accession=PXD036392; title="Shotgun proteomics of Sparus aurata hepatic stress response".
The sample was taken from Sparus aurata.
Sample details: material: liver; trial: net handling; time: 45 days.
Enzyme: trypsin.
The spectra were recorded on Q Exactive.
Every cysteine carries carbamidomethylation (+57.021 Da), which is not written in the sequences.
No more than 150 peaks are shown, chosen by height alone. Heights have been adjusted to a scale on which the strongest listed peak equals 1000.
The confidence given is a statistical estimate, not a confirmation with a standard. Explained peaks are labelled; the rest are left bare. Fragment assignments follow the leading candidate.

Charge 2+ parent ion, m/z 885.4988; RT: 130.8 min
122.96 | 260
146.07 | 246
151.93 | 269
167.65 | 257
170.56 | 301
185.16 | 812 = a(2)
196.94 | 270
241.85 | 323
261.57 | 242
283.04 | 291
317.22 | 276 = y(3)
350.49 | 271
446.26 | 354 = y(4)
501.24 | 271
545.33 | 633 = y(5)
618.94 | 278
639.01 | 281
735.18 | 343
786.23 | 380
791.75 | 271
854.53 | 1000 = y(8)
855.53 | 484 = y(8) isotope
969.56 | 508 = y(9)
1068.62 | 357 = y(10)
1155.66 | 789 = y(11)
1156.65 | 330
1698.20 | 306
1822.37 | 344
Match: VIDSSLSVDPLVVELGK (confidence 90%)
PTMs: none; Chemical formula: C79H136N18O27; Precursor mass error: +0.5 ppm; Bond coverage: 7 of 16; From protein: peptidylprolyl isomerase (fkbp11, A0A671X563); Organism: Sparus aurata; Observed mass: 1768.983 Da